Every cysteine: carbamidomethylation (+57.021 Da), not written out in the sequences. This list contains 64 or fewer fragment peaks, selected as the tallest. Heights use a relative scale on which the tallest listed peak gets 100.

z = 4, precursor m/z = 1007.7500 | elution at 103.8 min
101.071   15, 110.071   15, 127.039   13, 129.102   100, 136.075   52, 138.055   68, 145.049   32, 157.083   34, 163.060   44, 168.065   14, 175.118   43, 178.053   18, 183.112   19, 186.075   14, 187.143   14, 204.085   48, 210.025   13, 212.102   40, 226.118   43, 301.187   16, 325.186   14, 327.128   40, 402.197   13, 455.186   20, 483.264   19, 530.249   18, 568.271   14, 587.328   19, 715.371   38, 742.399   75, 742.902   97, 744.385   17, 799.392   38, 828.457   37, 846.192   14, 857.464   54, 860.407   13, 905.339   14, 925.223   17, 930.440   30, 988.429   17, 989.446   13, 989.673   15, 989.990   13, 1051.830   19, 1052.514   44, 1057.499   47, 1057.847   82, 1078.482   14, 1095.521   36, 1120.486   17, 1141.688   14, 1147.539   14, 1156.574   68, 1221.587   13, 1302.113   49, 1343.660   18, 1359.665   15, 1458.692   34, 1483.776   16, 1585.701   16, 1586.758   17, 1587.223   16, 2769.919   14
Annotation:
* 175.118 = y1
* 587.328 = y5
* 715.371 = y6
* 828.457 = y7
* 483.264 = y8^2
* 1343.660 = y11
* 1458.692 = y12
* 568.271 = y14^3
* 1156.574 = y19^2
* 1302.113 = y21^2
* 1057.847 = y26^3
* 1095.521 = y27^3
* 402.197 = b4
* 530.249 = b5
* 744.385 = b7
* 857.464 = b8
* 1147.539 = y19-18^2
* 1052.514 = b10-17
* 101.071 = imm Q
* 110.071 = imm H
* 136.075 = imm Y
Proposed peptides:
1) ASDKQTLLPN[+0.9840]DQLYQPLKDREDDQYSHLQGNQLR	0.40
2) ASDKQTLLPNDQLYQPLKDREDDQYSHLQGNQLR via the M+1 peak	0.25
3) ASDKQTLLPNDQ[+0.9840]LYQPLKDREDDQYSHLQGNQLR	0.20
Source protein: T-cell surface glycoprotein CD3 gamma chain (CD3G, P09693); Neutral mass: 4026.971 Da

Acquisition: Source organism: Homo sapiens. Experimental condition: material: peripheral blood mononuclear cells; treatment: untreated control; extract: cytoplasmic proteins; method: LC-MS/MS, Q Exactive. The digest was prepared with trypsin. Fragmentation mode: HCD.